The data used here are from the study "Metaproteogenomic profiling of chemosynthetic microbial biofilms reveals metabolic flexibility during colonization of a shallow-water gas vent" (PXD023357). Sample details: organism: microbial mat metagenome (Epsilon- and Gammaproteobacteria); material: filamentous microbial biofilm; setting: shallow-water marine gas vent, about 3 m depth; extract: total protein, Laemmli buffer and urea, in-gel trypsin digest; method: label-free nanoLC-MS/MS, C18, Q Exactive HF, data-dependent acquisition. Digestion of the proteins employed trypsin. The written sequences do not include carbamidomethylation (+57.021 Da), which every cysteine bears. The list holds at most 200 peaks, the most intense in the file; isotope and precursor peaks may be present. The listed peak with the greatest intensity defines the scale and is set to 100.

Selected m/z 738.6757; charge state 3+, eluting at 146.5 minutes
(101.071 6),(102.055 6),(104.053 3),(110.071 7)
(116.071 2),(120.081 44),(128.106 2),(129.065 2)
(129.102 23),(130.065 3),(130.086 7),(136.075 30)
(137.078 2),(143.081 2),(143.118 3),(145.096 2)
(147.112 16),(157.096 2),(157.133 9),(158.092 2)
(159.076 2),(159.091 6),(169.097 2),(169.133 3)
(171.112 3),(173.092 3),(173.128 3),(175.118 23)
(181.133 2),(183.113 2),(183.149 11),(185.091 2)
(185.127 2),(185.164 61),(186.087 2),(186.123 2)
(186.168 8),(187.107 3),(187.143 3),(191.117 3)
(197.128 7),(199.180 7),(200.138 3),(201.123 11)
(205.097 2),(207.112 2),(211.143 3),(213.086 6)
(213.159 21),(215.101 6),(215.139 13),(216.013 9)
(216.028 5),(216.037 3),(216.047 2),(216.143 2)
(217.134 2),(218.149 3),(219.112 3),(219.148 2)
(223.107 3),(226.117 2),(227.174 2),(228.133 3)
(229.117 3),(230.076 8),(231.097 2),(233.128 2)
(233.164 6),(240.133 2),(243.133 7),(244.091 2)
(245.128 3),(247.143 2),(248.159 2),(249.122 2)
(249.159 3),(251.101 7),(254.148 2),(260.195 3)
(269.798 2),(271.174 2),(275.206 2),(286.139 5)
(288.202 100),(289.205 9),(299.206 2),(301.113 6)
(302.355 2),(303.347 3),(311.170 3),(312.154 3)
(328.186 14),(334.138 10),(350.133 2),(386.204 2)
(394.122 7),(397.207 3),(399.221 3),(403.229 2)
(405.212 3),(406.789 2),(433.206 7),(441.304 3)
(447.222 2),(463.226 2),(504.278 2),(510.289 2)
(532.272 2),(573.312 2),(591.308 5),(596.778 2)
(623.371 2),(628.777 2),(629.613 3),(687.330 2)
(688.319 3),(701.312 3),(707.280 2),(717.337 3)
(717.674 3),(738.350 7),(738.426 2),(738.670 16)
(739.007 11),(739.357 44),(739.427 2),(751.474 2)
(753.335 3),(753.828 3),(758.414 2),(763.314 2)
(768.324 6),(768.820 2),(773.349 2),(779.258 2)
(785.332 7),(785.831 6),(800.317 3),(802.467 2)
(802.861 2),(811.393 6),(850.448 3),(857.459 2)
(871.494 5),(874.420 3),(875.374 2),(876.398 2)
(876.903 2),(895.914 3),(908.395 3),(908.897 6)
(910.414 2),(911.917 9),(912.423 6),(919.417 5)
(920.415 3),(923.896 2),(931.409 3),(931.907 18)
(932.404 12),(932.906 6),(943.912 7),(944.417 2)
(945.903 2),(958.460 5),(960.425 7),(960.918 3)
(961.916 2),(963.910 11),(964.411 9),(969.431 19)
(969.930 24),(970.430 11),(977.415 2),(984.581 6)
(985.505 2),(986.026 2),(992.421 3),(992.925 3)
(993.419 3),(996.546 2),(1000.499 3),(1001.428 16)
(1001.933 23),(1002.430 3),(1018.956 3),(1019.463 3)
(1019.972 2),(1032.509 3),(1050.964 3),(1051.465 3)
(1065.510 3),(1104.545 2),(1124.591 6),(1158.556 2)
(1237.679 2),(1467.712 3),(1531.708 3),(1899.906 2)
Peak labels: 104.053 immonium M, 120.081 immonium F, 136.075 immonium Y, 137.078 immonium Y isotope, 158.092 y1-NH3, 169.133 VP-CO internal, 173.128 LS-CO internal, 175.118 y1, 183.113 LS-H2O internal, 183.149 PL-CO internal, 185.164 a2, 186.168 a2 isotope, 187.107 VD-CO internal, 191.117 AF-CO internal, 197.128 VP internal, 201.123 LS internal, 205.097 FG internal, 211.143 PL internal, 213.159 b2, 215.101 VD internal, 219.112 AF internal, 219.148 FV-CO internal, 223.107 YS-CO internal, 229.117 DL internal, 247.143 FV internal, 251.101 YS internal, 271.174 y2-NH3, 286.139 VDA internal, 288.202 y2, 289.205 y2 isotope, 328.186 b3, 334.138 DAF internal, 386.204 y3-NH3, 399.221 b4, 403.229 y3, 433.206 VDAF internal, 504.278 y4, 591.308 y5, 629.613 y16^3+, 717.337 p-CH4SO^3+, 717.674 p-CH4SO^3+ isotope, 738.670 p^3+, 739.007 p^3+ isotope, 753.335 y13-CH4SO^2+, 785.332 y13^2+, 785.831 y13^2+ isotope, 811.393 y7, 876.398 y15-CH4SO^2+, 876.903 y15-CH4SO^2+ isotope, 908.395 y15^2+, 908.897 y15^2+ isotope, 911.917 y16-CH4SO^2+, 912.423 y16-CH4SO^2+ isotope, 943.912 y16^2+, 944.417 y16^2+ isotope, 958.460 y8, 969.431 y17-CH4SO^2+, 969.930 y17-CH4SO^2+ isotope, 970.430 y17-CH4SO^2+ 2nd isotope, 992.421 y17-H2O^2+, 992.925 y17-H2O^2+ isotope, 993.419 y17-H2O^2+ 2nd isotope, 1001.428 y17^2+, 1001.933 y17^2+ isotope, 1002.430 y17^2+ 2nd isotope, 1050.964 y18^2+, 1051.465 y18^2+ isotope
Candidate peptides:
  IVDAFVPLSEM(+15.99)FGYSTDLR with a calcium ion in place of two protons (+37.947 Da) (unlocalised)	highly likely
  IVDAFVP(+15.99)LSEMFGYSTDLR with a calcium ion in place of two protons (+37.947 Da) (unlocalised)	less likely
Too few site-determining ions to place the modification firmly.